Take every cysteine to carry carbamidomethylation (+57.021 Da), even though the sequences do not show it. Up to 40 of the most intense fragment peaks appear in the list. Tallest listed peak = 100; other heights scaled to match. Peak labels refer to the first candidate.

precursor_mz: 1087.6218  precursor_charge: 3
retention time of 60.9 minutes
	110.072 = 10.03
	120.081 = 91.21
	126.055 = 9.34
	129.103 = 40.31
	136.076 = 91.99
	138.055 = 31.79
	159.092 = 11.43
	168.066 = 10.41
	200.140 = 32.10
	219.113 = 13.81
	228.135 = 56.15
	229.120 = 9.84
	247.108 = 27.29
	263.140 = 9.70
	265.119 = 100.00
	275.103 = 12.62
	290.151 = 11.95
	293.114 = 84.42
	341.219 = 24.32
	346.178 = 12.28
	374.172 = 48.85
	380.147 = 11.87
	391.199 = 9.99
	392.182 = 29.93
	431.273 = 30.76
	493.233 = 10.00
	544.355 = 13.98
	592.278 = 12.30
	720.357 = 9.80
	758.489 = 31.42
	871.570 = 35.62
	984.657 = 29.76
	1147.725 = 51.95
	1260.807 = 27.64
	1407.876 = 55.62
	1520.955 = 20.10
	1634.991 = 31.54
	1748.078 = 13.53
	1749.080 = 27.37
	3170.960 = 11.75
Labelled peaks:
265.119 a_2
136.076 immonium Y
120.081 immonium F
293.114 b_2
228.135 int. LN
1407.876 y_12
1147.725 y_10
374.172 b_3-H2O
129.103 y_1-H2O
871.570 y_8
200.140 y_2-H2O
1634.991 y_14
758.489 y_7
431.273 y_4
392.182 b_3
984.657 y_9
1260.807 y_11
1749.080 y_15 13C
341.219 int. LNL
1520.955 y_13
544.355 y_5
219.113 int. FA
1748.078 y_15
275.103 b_2-H2O
592.278 b_5-H2O
290.151 int. FAA
380.147 int. YTD
493.233 int. LYTD
391.199 int. NLY
229.120 int. DI
263.140 int. YV
Top hit: EYVFAALNLYTDIINIFLYILTIIGRAK (0.90)
Calculated mass: 3259.8261 Da
Precursor mass error: +5.4 ppm
Cleavages seen: 13 of 27
Source protein: Protein lifeguard 1 (GRINA, Q7Z429)
Residues: 343-370

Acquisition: The sample is from Homo sapiens. Experimental condition: strain: EBV-transformed B-lymphoblastoid cell line; material: cells; medium: RPMI with 10% fetal calf serum; extract: HLA-DQ bound peptides, anti-DQ affinity purification and acid elution; method: nano-LC C18, Q Exactive data-dependent acquisition, positive mode. Peptide fragmentation: HCD.